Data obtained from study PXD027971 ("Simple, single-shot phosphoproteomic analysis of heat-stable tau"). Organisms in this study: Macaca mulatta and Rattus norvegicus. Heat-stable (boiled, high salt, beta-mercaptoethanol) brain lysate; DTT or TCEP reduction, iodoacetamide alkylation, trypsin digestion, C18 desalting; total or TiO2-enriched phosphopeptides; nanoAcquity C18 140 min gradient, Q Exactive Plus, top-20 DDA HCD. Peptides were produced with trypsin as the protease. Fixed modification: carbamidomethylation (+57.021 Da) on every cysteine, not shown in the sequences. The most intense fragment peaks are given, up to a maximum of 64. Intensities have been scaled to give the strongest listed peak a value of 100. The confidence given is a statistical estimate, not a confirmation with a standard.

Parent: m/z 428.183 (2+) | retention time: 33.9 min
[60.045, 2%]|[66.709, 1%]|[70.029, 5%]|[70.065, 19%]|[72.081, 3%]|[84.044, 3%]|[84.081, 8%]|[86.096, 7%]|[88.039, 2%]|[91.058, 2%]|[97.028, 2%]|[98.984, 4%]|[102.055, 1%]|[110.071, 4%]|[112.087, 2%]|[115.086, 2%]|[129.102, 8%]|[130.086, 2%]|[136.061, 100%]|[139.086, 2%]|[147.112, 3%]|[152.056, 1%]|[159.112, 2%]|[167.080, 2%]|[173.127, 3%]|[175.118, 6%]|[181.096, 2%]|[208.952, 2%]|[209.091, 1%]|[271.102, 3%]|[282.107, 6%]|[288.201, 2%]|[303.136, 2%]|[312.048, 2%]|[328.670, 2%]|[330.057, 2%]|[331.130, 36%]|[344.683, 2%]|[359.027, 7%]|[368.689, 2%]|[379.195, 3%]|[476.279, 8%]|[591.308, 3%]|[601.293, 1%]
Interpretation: S(ph)PDSTLR
Match confidence: secure, 99%
Runners-up: none close
Modifications: phosphorylation on S1; Calculated monoisotopic mass: 854.3535 Da; Matched intensity: 23%; From protein: E3 ubiquitin-protein ligase MGRN1 (Mgrn1, Q5XIQ4); Location: 429-435; Species: Rattus norvegicus; Neutral mass: 854.351 Da
Ions assigned: immonium S at 60.045, immonium P at 70.065, immonium L/I at 86.096, immonium D at 88.039, immonium R-NH3 at 112.087, b2-H3PO4+ at 167.080, y1+ at 175.118, b3-H3PO4+ at 282.107, y2+ at 288.201, y6++ at 344.683, prec-H3PO4++ at 379.195, y4+ at 476.279, y5+ at 591.308